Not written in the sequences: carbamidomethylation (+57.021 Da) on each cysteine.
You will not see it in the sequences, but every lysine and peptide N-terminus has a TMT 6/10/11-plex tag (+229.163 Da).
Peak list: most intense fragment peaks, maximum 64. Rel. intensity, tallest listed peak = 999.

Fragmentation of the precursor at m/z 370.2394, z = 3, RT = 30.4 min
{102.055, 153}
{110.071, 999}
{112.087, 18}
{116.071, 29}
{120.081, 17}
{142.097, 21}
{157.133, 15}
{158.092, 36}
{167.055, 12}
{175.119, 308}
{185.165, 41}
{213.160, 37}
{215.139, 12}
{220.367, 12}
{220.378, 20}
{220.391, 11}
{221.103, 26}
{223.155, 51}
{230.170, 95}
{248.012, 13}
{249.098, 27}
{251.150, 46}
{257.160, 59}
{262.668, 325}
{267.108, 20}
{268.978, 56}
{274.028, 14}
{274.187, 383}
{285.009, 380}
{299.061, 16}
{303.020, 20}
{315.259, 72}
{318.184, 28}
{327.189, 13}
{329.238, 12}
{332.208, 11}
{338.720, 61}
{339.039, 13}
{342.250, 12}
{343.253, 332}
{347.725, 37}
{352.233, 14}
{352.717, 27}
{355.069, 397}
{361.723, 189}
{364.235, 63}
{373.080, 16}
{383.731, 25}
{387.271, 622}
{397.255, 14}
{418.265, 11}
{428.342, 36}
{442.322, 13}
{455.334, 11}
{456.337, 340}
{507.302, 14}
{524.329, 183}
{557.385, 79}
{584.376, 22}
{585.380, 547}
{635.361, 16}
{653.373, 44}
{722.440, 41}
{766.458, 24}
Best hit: LLEHIVR (0.70); else LLEHLVR (0.30)
The sequence fits with Ile and with Leu.
Precursor neutral mass: 1107.696 Da
Peak identities (best match):
175.119	y1
274.187	y2
387.271	y3
524.329	y4
262.668	y4(2+)
653.373	y5
327.189	y5(2+)
766.458	y6
383.731	y6(2+)
343.253	b1
456.337	b2
585.380	b3
722.440	b4
361.723	b4(2+)
418.265	b5(2+)
158.092	y1-NH3
257.160	y2-NH3
507.302	y4-NH3
635.361	y5-H2O
318.184	y5-H2O(2+)
352.717	b4-H2O(2+)
315.259	a1
428.342	a2
557.385	a3
364.235	p-H2O(3+)
185.165	internal-IV-CO
213.160	internal-IV
223.155	internal-HI-CO
249.098	internal-EH-H2O
251.150	internal-HI
267.108	internal-EH
102.055	Imm-E
110.071	Imm-H
112.087	Imm-R-NH3
230.170	intact tag

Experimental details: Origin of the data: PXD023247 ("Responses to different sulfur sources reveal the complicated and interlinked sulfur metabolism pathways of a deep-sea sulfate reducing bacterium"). Species: Oceanidesulfovibrio marinus. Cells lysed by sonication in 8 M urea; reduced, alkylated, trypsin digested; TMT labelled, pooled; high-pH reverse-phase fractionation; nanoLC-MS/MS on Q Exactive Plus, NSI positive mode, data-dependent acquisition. Sample details: run type: fraction series; strain: CS1; material: cells. Peptides were generated by digestion with trypsin. Which instrument and fragmentation? Q Exactive Plus and HCD.